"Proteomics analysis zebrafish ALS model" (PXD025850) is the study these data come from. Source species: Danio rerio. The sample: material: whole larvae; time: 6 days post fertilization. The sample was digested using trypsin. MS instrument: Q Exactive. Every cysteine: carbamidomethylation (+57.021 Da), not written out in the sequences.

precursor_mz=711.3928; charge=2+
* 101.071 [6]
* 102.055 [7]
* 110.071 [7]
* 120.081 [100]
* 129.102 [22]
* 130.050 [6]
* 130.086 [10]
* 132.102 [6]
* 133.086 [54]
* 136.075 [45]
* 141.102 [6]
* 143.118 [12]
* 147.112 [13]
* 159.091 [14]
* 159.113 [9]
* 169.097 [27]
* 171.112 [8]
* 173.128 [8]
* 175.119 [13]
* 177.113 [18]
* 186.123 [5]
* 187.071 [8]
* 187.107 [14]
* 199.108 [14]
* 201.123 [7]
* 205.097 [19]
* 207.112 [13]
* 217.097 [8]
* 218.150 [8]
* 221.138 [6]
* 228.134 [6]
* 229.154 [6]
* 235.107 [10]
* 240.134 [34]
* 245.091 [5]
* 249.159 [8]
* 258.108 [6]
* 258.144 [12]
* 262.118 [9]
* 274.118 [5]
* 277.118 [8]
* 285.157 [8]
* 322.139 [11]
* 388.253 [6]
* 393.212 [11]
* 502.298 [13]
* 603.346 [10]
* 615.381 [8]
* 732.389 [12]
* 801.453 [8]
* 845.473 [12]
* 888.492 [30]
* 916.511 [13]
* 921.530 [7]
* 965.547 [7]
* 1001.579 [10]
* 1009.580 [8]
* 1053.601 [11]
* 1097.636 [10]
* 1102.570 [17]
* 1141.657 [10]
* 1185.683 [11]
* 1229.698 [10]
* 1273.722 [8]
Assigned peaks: y1 147.112; y2 218.150; y4 388.253; y5 502.298; y6 615.381; y7 801.453; y8 888.492; y9 1001.579; b2 187.107; b3 258.144; y1-H2O 129.102; y1-NH3 130.086; y2-NH3 201.123; b2-H2O 169.097; b3-H2O 240.134; a2 159.113; int(ING) 285.157; int(SAY) 322.139; Imm-Y 136.075; Imm-W 159.091
Possible identities:
1. VSAYISWINGIAK | almost certain, 99%
Mods: none; Molecular formula: C67H104N16O18; Calculated mass: 1420.7715 Da; Error: -0.3 ppm; Matched intensity: 36%; Protein match: pancreatic elastase (cela1.6, Q6AZC0)
Likely also present: FGLGEALESEIVR [z=2] - y1 175.119; b2 205.097; y5 603.346; y6 732.389; y7 845.473; y8 916.511; y10 1102.570